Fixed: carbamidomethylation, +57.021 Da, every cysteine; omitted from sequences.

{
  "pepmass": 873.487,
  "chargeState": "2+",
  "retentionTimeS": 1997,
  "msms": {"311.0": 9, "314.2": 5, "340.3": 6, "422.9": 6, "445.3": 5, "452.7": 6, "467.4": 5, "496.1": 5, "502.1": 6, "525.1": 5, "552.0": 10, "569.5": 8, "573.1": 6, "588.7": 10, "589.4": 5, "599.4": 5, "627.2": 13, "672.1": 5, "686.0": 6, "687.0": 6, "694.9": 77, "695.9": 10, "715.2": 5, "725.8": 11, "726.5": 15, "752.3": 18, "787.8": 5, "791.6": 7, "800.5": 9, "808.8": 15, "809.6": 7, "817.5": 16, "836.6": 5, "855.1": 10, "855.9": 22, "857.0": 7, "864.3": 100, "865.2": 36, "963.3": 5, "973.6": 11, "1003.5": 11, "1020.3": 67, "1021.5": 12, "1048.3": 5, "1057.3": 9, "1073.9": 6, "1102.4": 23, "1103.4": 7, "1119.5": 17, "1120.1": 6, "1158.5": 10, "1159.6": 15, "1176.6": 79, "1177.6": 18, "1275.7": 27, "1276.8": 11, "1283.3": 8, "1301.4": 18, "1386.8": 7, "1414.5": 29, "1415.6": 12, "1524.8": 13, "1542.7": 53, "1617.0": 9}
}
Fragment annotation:
y_4	445.3
y_5 +Q	573.1
y_7 +RA	800.5
y_8 +Y	963.3
y_9 +G	1020.3
y_10 +V	1119.5
y_11 +G	1176.6
y_11++	588.7
y_12 +V	1275.7
y_13++ +L	694.9
y_14++ +D	752.3
y_15++ +L	808.8
b_6	627.2
b_7 +V	726.5
b_10 +GYR	1102.4
b_12 +AQ	1301.4
b_13 +L	1414.5
b_14 +Q	1542.7
y_3-H2O	314.2
y_9-NH3	1003.5
y_11-H2O	1158.5
y_11-NH3	1159.6
b_14-H2O	1524.8
a_6	599.4
precursor-H2O++	864.3
y_9 isotope	1021.5
b_10 isotope	1103.4
y_11 isotope	1177.6
y_12 isotope	1276.8
b_13 isotope	1415.6
Suggested sequence: ELDLVGVGYRAQLQGK
Confidence: very high
Other candidates: none in contention
Chemical formula: C77H128N22O24
Matched intensity: 71%
From protein: Large ribosomal subunit protein uL6 (rplF, A0A2T5IP81)
Residues: 86-101
Organism: Trichococcus patagoniensis
Observed mass: 1744.959 Da
Residues the ladder does not order: G15-K16

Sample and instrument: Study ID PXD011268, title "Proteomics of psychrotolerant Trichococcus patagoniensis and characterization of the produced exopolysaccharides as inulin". This one is from Trichococcus patagoniensis. Conditions of this sample: strain: DSM 18806T; material: cells; treatment: growth at 30 °C; extract: French press lysate, in-gel tryptic digest; fraction: gel slice d. Peptides were generated by digestion with trypsin. MS instrument: LTQ Orbitrap | fragmentation: CID. The fragment scans are low resolution (about ±0.5 m/z).